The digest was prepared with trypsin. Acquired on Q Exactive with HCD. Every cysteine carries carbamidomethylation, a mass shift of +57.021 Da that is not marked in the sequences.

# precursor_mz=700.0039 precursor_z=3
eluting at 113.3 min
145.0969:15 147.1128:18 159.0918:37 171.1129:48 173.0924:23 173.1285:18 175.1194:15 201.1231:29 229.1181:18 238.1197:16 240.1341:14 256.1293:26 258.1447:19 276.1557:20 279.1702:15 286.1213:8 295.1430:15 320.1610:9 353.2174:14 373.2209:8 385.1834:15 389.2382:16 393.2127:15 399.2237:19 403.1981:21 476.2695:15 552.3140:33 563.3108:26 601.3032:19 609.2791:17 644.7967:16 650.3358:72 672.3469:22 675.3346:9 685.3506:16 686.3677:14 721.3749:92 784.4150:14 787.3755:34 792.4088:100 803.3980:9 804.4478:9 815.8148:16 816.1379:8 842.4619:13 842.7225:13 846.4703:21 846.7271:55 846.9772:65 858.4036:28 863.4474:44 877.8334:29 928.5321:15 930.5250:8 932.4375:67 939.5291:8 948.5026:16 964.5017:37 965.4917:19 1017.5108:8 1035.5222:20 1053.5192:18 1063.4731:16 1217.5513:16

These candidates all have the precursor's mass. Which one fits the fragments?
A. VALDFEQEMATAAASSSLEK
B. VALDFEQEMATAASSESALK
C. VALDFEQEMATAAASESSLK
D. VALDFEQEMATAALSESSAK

Selected: A, VALDFEQEMATAAASSSLEK.

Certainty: 99%
Interpreted peaks:
mz,ion
147.1128,y1
276.1557,y2
389.2382,y3
476.2695,y4
650.3358,y6
721.3749,y7
792.4088,y8
863.4474,y9
964.5017,y10
1035.5222,y11
171.1129,b2
399.2237,b4
675.3346,b6
803.3980,b7
932.4375,b8
1063.4731,b9
258.1447,y2-H2O
1017.5108,y11-H2O
1217.5513,b11-H2O
145.0969,internal AT-CO
173.0924,internal AT
173.1285,internal SL-CO
201.1231,internal SL
229.1181,internal LD